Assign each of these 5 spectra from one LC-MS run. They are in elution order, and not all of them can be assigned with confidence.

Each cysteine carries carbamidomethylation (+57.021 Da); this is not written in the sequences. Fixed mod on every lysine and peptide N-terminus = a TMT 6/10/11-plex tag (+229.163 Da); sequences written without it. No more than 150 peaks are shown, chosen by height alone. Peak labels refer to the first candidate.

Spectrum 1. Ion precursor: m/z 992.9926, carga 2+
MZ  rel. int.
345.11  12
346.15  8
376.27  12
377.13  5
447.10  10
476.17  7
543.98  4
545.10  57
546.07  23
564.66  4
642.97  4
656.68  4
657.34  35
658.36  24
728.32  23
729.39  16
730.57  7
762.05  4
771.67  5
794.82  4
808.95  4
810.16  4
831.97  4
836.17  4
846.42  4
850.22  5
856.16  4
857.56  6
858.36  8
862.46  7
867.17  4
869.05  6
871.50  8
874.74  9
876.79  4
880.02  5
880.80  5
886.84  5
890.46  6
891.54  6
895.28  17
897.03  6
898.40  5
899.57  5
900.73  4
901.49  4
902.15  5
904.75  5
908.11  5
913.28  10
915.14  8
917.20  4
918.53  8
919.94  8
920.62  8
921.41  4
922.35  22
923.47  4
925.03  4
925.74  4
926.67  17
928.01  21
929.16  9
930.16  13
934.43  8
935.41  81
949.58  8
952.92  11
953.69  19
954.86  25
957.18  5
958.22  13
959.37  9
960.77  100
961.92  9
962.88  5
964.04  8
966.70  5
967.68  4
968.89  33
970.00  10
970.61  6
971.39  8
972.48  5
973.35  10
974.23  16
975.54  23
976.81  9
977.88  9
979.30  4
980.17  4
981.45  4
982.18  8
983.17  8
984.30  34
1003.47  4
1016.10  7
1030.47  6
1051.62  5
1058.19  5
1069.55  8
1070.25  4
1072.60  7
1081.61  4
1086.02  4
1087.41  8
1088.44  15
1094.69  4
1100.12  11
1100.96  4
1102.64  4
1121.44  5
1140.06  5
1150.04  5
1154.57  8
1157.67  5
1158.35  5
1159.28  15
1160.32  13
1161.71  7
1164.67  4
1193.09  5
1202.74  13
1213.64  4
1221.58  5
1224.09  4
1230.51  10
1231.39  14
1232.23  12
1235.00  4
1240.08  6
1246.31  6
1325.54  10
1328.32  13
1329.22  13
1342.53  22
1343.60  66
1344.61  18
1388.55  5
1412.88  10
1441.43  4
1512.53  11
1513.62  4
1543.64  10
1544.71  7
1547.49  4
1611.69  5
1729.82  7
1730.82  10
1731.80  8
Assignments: b(1) 345.11 | y(1) 376.27 | y(2) 447.10 | b(2) 476.17 | b(3)-H3PO4 545.10 | b(3)-H3PO4 isotope 546.07 | b(3) 642.97 | y(4) 657.34 | y(5) 728.32 | y(6) 857.56 | y(7) 958.22 | y(7) isotope 959.37 | parent-H2O++ 984.30 | b(8)-H3PO4 1030.47 | y(8)-H2O 1069.55 | y(8) 1087.41 | b(9)-H3PO4 1159.28 | b(9)-H3PO4 isotope 1160.32 | b(10)-H3PO4 1230.51 | y(11)-NH3 1325.54 | b(10) 1328.32 | b(10) isotope 1329.22 | y(11) 1342.53
Possible identities:
1. DMS[Phospho]PSAETEAPLAK | strong
Intensity explained: 23%; Bond coverage: 10 of 13; Stretches of unproven order: P4-A6, P11-L12

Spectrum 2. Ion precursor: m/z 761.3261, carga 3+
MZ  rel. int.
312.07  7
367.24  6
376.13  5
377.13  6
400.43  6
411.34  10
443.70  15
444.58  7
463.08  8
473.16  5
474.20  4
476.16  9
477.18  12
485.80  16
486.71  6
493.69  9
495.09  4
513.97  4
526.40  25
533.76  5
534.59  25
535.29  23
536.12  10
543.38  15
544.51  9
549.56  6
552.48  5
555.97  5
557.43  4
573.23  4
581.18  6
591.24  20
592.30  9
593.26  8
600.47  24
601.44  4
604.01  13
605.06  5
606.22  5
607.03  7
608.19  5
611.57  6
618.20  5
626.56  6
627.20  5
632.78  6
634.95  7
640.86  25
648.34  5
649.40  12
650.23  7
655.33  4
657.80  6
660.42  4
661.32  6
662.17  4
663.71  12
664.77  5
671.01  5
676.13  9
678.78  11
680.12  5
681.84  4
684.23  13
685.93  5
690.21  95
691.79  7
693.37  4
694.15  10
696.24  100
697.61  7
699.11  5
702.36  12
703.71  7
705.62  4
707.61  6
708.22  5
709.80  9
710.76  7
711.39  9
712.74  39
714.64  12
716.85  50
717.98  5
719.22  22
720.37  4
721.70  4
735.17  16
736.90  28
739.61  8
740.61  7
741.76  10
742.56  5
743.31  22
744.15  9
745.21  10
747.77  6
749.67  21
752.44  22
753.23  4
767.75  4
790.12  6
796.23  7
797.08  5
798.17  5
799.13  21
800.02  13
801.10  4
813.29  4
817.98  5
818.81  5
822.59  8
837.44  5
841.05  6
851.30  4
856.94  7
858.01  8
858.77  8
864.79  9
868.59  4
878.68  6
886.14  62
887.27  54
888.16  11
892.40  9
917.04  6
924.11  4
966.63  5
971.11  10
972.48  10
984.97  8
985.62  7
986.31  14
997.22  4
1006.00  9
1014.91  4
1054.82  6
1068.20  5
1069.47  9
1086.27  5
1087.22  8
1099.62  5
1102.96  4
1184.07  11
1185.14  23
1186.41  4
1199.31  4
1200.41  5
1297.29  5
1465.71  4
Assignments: y(2) 312.07 | y(8)++ 443.70 | b(4)-H3PO4 604.01 | b(4)-H3PO4 isotope 605.06 | b(9)++ or b(10)-H3PO4++ 649.40 | y(12)++ 663.71 | b(10)-H2O++ or b(10)-NH3++ 690.21 | y(7) 799.13 | y(7) isotope 800.02 | b(6)-H3PO4 858.01 | y(8) 886.14 | b(7)-H3PO4 971.11 | b(8)-H3PO4 1086.27 | b(8) 1184.07 | b(9)-H3PO4 1199.31 | b(9) 1297.29
Possible identities:
1. SS[Phospho]SMS[Phospho]SIDLVSASDDVHR | very weak
2. S[Phospho]SSMS[Phospho]SIDLVSASDDVHR | very weak
3. SS[Phospho]SMSS[Phospho]IDLVSASDDVHR | very weak
4. S[Phospho]SSMSS[Phospho]IDLVSASDDVHR | very weak

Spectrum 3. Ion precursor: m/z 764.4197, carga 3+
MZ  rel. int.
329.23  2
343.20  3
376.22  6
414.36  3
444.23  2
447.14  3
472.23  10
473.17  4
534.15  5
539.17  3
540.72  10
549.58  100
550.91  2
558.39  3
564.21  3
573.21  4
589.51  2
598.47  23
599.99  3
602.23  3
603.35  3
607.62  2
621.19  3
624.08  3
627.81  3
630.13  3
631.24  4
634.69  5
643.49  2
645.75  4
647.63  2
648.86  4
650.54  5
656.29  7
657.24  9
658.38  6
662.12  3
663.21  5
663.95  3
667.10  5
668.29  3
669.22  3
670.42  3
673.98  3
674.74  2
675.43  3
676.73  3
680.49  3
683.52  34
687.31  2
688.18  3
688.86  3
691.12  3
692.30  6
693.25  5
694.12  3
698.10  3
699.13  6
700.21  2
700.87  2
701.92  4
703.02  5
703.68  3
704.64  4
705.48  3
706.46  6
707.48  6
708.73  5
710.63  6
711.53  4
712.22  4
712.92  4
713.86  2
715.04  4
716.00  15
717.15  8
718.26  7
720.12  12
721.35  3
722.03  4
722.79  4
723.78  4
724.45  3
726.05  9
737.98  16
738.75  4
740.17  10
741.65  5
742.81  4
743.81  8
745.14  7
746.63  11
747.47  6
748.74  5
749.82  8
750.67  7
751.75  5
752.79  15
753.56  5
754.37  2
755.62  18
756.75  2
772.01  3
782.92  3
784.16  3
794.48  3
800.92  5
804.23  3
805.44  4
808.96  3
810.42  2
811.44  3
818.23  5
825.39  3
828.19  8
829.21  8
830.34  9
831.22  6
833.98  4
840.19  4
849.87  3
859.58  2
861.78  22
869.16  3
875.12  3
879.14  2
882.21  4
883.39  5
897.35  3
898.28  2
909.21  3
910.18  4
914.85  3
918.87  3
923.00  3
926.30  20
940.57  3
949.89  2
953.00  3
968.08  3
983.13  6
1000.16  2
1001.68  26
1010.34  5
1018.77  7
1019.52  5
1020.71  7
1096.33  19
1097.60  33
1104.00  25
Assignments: b(1) 343.20 | y(1) 376.22 | b(2) 472.23 | b(2) isotope 473.17 | y(8)-H3PO4++ 549.58 | y(8)++ 598.47 | b(10)++ 683.52 | y(6)-H3PO4 828.19 | b(13)-H3PO4++ 830.34 | y(13)++ or y(14)-H3PO4++ 861.78 | y(6) 926.30 | b(8) 1096.33 | y(8)-H3PO4 1097.60
Possible identities:
1. LEPLAEVDLRPQS[Phospho]SAK | strong
2. LEPLAEVDLRPQSS[Phospho]AK | very weak
Intensity explained: 31%; Bond coverage: 5 of 15; Stretches of unproven order: P3-D8, L9-R10, P11-A15

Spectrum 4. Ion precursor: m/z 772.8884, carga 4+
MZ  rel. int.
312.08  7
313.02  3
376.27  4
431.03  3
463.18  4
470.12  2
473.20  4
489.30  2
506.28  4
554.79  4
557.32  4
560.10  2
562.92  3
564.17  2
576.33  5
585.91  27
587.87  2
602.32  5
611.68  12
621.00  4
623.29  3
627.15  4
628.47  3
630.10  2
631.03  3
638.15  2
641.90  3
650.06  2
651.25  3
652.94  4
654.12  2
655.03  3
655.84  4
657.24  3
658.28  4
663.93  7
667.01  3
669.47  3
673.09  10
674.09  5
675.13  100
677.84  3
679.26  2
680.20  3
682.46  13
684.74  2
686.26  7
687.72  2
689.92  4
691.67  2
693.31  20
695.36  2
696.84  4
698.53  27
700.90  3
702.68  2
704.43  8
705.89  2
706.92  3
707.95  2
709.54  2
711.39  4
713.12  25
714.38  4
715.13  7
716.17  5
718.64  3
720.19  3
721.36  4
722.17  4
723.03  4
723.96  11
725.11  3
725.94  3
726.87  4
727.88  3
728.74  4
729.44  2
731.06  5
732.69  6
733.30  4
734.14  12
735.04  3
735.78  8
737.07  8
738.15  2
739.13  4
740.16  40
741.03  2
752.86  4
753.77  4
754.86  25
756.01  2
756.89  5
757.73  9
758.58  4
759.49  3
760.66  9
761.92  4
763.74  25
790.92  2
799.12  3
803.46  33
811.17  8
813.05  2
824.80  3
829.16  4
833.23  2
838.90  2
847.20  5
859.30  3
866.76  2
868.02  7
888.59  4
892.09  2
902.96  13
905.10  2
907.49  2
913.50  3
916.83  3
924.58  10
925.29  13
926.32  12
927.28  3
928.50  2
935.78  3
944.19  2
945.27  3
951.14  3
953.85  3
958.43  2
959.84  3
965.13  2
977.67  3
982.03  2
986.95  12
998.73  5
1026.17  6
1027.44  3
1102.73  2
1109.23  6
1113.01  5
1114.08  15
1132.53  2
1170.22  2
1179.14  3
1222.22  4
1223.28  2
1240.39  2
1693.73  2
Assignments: b(2) 473.20 | y(10)++ 585.91 | y(6) 682.46 | b(5)-H3PO4 686.26 | b(11)-H3PO4++ 693.31 | y(12)++ 698.53 | y(13)++ 754.86 | y(14)++ 803.46 | y(16)++ 925.29 | b(13) 1693.73
Possible identities:
1. ENS[Phospho]GSLETINEPIPQPM[Oxidation]PFPPSIIR | weak
2. ENSGS[Phospho]LETINEPIPQPM[Oxidation]PFPPSIIR | very weak
3. ENSGSLET[Phospho]INEPIPQPM[Oxidation]PFPPSIIR | very weak

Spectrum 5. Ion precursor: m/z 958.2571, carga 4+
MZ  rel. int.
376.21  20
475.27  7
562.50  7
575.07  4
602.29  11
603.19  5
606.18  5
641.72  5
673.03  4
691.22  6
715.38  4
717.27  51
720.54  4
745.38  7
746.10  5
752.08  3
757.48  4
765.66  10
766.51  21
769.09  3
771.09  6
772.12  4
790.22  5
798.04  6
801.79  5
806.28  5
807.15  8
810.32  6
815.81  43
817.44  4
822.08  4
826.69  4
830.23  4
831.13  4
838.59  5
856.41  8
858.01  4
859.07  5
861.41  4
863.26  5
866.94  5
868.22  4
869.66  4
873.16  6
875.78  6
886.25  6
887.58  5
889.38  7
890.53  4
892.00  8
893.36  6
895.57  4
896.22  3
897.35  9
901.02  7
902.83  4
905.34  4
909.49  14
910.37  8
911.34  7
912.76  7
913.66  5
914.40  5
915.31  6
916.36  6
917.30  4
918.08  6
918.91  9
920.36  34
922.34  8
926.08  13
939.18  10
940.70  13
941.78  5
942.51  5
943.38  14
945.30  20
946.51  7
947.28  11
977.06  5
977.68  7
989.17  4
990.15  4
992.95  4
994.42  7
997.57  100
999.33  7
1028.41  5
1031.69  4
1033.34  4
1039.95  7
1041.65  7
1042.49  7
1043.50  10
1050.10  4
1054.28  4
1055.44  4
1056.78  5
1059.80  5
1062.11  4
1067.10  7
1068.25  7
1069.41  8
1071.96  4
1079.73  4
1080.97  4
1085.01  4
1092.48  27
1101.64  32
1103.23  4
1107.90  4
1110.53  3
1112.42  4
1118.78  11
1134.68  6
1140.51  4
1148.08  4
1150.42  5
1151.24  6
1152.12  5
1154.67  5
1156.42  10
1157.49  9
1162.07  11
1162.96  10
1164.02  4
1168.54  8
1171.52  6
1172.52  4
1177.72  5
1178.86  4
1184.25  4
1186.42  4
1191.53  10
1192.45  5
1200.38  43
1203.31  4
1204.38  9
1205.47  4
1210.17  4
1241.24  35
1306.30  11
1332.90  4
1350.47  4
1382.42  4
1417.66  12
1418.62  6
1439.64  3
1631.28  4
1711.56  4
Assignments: b(12)-H3PO4++ or y(14)++ 717.27 | b(13)++ 815.81 | y(9) 997.57 | y(21)-H2O++ 1043.50 | y(22)-H2O++ or y(22)-NH3++ 1092.48 | b(20)-H2O++ 1162.07 | y(24)++ 1200.38 | b(25)-H3PO4++ 1332.90 | b(26)++ 1417.66
Possible identities:
1. HASVPATFT[Phospho]PIVVPEPAMSVGPPVAAPEPVGFPVR | moderate
2. HAS[Phospho]VPATFTPIVVPEPAMSVGPPVAAPEPVGFPVR | very weak
3. HASVPAT[Phospho]FTPIVVPEPAMSVGPPVAAPEPVGFPVR | very weak

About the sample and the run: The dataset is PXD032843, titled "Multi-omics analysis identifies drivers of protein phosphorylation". Species of origin: Mus musculus. Sample details: strain: Collaborative Cross strains (mixed in multiplex); material: liver; treatment: fasted 6 hours; extract: Fe-NTA phosphopeptide enrichment; multiplexed samples: male and female mice of 58 Collaborative Cross strains plus pooled reference. The proteins were cleaved with trypsin. Fragmentation was carried out by CID. Fragment tolerance: 0.5 m/z.